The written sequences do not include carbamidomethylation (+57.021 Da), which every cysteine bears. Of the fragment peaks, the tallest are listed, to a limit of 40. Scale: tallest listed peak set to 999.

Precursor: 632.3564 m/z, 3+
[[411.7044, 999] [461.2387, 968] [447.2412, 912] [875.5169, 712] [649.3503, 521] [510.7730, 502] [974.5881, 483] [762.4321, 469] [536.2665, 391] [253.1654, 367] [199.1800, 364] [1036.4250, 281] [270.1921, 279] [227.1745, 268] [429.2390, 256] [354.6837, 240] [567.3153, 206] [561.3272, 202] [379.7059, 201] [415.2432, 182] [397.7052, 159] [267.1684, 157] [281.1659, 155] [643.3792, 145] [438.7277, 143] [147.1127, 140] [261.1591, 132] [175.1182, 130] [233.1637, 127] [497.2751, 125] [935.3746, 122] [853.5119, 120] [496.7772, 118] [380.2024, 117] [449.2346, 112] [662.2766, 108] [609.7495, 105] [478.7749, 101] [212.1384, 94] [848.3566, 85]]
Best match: LRPGHM(+15.99)NVVLILSNSTK, probability 0.99
Formula: C82H143N25O24S; Calculated monoisotopic mass: 1894.0459 Da; Precursor error: +0.8 ppm; Protein: DnaJ homolog subfamily C member 16 (DNAJC16, Q9Y2G8); Location: 618-634; Protein's organism: Homo sapiens; Observed mass: 1894.047 Da; Residues the ladder does not order: L1-R2, P3-H5, N14-T16
Annotated peaks:
[[411.7044, 999](b7^2+) [461.2387, 968](b8^2+) [447.2412, 912](?) [875.5169, 712](y8) [649.3503, 521](y6) [510.7730, 502](b9^2+) [974.5881, 483](y9) [762.4321, 469](y7) [536.2665, 391](y5) [253.1654, 367](b2-NH3) [199.1800, 364](int LI-CO) [1036.4250, 281](?) [270.1921, 279](b2) [227.1745, 268](int LI) [429.2390, 256](?) [354.6837, 240](b6^2+) [567.3153, 206](b10^2+) [561.3272, 202](b5) [379.7059, 201](?) [415.2432, 182](?) [397.7052, 159](?) [267.1684, 157](?) [281.1659, 155](b5^2+) [643.3792, 145](?) [438.7277, 143](?) [147.1127, 140](y1) [261.1591, 132](?) [175.1182, 130](b3-H2O^2+) [233.1637, 127](?) [497.2751, 125](?) [935.3746, 122](?) [853.5119, 120](?) [496.7772, 118](?) [380.2024, 117](?) [449.2346, 112](y4) [662.2766, 108](?) [609.7495, 105](?) [478.7749, 101](?) [212.1384, 94](?) [848.3566, 85](?)]

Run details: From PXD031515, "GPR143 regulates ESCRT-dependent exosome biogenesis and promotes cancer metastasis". Source organism: Homo sapiens. The instrument was Q Exactive.